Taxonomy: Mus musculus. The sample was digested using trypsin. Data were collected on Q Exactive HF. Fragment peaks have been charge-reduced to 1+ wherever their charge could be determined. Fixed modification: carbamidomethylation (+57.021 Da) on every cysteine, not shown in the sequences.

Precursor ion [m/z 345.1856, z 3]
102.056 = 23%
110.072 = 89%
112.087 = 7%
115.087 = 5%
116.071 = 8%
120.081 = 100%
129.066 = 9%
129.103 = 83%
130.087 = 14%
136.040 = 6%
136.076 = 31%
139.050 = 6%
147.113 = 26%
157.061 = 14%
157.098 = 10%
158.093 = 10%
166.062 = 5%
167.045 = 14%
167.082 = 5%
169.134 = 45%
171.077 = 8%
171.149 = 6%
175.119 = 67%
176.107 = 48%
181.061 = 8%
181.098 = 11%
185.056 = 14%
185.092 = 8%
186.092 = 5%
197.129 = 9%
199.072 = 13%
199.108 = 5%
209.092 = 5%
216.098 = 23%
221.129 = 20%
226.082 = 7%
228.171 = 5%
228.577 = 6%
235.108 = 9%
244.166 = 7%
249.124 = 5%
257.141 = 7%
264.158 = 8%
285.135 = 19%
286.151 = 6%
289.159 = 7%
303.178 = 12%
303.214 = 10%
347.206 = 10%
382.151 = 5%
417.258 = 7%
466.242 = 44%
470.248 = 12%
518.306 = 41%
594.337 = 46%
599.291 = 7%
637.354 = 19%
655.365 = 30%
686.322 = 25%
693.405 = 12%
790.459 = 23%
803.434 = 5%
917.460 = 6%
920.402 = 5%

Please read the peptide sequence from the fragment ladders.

The 3+ precursor ion, m/z 345.1856, has neutral mass 1032.535 Da.

The y-ion series, read from the C-terminus, with a start of 19.018 (water plus a proton):
y1 175.119: +156.101 = R
y2 303.178: +128.059 = Q
y3 466.242: +163.064 = Y
y4 594.337: +128.095 = K
y5 693.405: +99.068 = V
y6 790.459: +97.054 = P
From: last y ion; to: whole peptide (MH+); difference: 243.08 = a gap consistent with D + Q, or E + N, or G + W

Putting the steps together: {243.08}PVKYQR. This is not a full sequence.

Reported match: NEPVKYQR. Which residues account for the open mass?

- NE: calculated 243.086, observed 243.08
Total: 1032.535 Da calculated, 1032.535 Da from the precursor.

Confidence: almost certain, 99%
Peak labels: 175.12 -> y1 +R, 303.18 -> y2 +Q, 466.24 -> y3 +Y, 594.34 -> y4 +K, 693.41 -> y5 +V, 347.21 -> y5++, 790.46 -> y6 +P, 264.16 -> y6+++, 158.09 -> y1-NH3, 286.15 -> y2-NH3, 289.16 -> y4-NH3++, 226.08 -> b2-H2O, 216.10 -> a2, 102.06 -> Imm-E, 112.09 -> Imm-R-NH3, 136.08 -> Imm-Y